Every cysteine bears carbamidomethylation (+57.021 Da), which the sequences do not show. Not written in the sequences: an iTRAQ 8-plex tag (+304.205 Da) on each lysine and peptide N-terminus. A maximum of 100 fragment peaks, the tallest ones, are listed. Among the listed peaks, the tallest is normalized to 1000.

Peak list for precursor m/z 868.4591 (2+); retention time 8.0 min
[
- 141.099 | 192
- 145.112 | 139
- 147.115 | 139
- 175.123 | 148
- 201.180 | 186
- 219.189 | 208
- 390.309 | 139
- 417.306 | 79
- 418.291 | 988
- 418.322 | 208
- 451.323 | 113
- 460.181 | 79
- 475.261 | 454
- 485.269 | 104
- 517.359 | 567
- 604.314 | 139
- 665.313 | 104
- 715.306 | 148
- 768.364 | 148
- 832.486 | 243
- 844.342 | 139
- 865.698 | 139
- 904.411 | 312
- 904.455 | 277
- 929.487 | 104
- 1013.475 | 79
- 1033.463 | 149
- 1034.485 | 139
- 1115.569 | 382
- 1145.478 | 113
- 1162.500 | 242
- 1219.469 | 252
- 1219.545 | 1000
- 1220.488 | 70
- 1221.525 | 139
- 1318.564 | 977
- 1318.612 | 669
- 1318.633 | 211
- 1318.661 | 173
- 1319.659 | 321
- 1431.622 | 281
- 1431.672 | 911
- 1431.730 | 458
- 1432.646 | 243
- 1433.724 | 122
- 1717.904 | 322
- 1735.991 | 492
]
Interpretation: IVGEEHYETAQR (99%)
Mods: only the fixed ones
Monoisotopic mass: 1734.8844 Da
Precursor error: +11.1 ppm
Explained intensity: 40%
Fragment ions:
  390.309 a1
  418.291 b1
  475.261 y4
  485.269 b6^2+
  517.359 b2
  604.314 y5
  832.486 b5
  904.411 y7
  1033.463 y8
  1145.478 y9-NH3
  1162.500 y9
  1219.545 y10
  1318.612 y11
  1433.724 b10

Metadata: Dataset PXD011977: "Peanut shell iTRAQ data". Organism: Arachis hypogaea. Experimental condition: run type: fraction series; material: shell; extract: high-pH reversed-phase peptide fraction; itraq channels: mixed treatment conditions. Enzymatic digestion was performed using trypsin. Measured on TripleTOF 5600.